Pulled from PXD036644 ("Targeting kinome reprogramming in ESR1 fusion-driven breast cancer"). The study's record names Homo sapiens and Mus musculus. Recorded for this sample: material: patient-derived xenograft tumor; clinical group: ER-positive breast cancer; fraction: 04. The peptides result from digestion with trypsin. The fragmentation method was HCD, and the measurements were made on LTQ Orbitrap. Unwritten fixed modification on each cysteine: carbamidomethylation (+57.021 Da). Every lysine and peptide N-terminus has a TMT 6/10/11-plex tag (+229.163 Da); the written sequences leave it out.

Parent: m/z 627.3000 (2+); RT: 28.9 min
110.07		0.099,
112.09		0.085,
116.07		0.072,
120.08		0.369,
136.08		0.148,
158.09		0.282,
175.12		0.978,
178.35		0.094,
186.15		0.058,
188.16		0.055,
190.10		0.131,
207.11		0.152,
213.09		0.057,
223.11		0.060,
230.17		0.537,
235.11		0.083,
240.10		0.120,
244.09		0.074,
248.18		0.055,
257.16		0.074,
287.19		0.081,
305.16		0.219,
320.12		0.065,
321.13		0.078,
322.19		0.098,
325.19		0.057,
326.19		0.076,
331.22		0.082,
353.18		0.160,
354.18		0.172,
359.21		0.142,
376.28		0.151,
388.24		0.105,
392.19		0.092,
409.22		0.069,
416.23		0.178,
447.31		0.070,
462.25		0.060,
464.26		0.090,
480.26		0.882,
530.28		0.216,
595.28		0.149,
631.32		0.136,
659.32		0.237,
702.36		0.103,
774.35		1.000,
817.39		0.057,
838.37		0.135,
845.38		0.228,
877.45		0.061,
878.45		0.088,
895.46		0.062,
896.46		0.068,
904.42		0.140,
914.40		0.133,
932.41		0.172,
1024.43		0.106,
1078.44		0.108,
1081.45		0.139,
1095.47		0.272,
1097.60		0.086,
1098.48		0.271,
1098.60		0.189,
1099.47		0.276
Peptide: GENEDASFR
ID confidence: confident
Calculated monoisotopic mass: 1252.5887 Da; Intensity explained: 64%; Bond coverage: 8 of 8; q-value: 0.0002; Precursor neutral mass: 1252.585 Da
Peak annotations: 112.09 [imm. R-NH3]; 120.08 [imm. F]; 158.09 [y1-NH3]; 175.12 [y1]; 207.11 [internal-SF-CO]; 230.17 [intact tag]; 235.11 [internal-SF]; 244.09 [internal-EN]; 287.19 [b1]; 305.16 [y2-NH3]; 322.19 [y2]; 388.24 [a2]; 392.19 [y3-NH3]; 409.22 [y3]; 416.23 [b2]; 462.25 [y4-H2O]; 480.26 [y4]; 530.28 [b3]; 595.28 [y5]; 631.32 [a4]; 659.32 [b4]; 774.35 [b5]; 817.39 [a6]; 838.37 [y7]; 845.38 [b6]; 904.42 [a7]; 914.40 [b7-H2O]; 932.41 [b7]